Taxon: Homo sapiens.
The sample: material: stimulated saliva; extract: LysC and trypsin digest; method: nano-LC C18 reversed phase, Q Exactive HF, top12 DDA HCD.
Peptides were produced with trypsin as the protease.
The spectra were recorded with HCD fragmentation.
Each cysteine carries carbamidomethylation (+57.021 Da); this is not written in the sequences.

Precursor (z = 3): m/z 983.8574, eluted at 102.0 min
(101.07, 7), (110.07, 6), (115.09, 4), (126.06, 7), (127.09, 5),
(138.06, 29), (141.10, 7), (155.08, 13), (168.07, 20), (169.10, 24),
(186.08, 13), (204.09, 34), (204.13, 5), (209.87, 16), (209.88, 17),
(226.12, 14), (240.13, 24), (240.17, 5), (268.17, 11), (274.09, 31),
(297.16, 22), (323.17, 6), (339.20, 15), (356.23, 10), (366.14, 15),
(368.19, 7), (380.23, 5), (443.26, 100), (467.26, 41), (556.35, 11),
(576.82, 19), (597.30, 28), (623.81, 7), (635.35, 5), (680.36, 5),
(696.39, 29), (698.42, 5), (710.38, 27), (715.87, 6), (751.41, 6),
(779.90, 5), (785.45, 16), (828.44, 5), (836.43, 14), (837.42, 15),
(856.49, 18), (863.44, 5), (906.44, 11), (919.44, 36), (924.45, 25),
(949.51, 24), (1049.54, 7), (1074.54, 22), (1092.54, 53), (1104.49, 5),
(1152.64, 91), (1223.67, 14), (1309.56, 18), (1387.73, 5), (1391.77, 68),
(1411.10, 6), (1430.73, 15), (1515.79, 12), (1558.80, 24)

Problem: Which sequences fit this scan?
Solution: ETRAQ[Deamidated]HLSPAPGLAQPAAPAQASAAIPAAGK [99%]

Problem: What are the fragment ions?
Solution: [(101.07, "Q immonium"), (110.07, "H immonium"), (127.09, "PG-CO internal"), (141.10, "PA-CO internal"), (155.08, "PG internal"), (169.10, "PA internal"), (204.13, "y2"), (226.12, "QP internal"), (240.13, "PAA internal"), (268.17, "PGL internal"), (297.16, "AQP internal"), (323.17, "PAPG internal"), (339.20, "APGL internal"), (368.19, "AQPA internal"), (443.26, "y5"), (467.26, "PGLAQ internal"), (556.35, "y6"), (576.82, "y13²⁺"), (623.81, "b12²⁺"), (680.36, "b13²⁺"), (696.39, "y16²⁺"), (698.42, "y8"), (715.87, "b14²⁺"), (751.41, "y17-H2O²⁺"), (779.90, "b15²⁺"), (785.45, "y9"), (828.44, "b16²⁺"), (837.42, "b7"), (856.49, "y10"), (906.44, "b8-H2O"), (924.45, "b8"), (1074.54, "b10-H2O"), (1092.54, "b10"), (1152.64, "y13"), (1223.67, "y14"), (1391.77, "y16"), (1430.73, "b14"), (1558.80, "b15")]

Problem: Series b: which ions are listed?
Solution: b7, b8, b10, b12, b13, b14, b15 and b16.

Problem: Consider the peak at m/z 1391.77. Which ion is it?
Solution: Peak m/z 1391.77 -> y16: the last 16 residues (PAAPAQASAAIPAAGK), charge 1+.

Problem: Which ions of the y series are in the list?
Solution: y2, y5, y6, y8, y9, y10, y13, y14 and y16.